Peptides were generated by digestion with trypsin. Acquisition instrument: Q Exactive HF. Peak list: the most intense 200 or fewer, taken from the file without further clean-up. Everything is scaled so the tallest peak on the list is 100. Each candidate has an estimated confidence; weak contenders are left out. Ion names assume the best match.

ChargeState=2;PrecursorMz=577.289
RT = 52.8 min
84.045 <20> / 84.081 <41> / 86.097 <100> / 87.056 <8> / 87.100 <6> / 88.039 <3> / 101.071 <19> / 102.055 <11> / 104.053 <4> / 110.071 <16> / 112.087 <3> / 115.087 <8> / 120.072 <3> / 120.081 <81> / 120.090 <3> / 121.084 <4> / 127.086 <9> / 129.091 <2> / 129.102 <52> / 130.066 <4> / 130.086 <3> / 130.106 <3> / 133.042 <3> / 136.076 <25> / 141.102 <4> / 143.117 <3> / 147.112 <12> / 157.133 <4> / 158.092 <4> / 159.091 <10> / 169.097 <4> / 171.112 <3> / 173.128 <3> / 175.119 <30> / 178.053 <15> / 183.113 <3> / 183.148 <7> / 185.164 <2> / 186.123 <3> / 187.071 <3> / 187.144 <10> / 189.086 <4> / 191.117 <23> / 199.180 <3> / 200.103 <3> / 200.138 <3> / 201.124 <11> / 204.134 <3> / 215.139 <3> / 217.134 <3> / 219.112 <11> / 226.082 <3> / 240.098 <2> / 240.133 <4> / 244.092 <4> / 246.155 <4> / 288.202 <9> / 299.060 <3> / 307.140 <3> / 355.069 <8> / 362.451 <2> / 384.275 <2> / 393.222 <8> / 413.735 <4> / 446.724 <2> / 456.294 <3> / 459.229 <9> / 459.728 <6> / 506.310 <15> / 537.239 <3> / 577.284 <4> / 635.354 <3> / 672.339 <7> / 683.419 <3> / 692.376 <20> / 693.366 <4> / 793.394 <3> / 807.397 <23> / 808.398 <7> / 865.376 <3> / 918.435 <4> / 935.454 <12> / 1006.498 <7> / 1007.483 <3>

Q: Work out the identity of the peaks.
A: {"175.119": "y1 +R", "246.155": "y2 +A", "393.222": "y3 +F", "506.310": "y4 +L", "635.354": "y5 +E", "692.376": "y6 +G", "807.397": "y7 +D", "935.454": "y8 +Q", "1006.498": "y9 +A", "219.112": "b2 +FA", "158.092": "y1-NH3", "918.435": "y8-NH3", "459.229": "y8-H2O^2", "191.117": "a2", "577.284": "precursor^2", "187.071": "internal GE", "200.103": "internal AQ", "244.092": "internal QD", "84.045": "Imm-E-H2O", "86.097": "Imm-L/I", "88.039": "Imm-D", "101.071": "Imm-Q", "102.055": "Imm-E", "112.087": "Imm-R-NH3", "120.081": "Imm-F", "87.100": "Imm-L/I isotope", "121.084": "Imm-F isotope", "459.728": "y8-H2O^2 isotope", "808.398": "y7 isotope"}

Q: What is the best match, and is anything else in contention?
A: FAQDGELFAR (confidence 0.90)

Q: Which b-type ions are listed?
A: b2.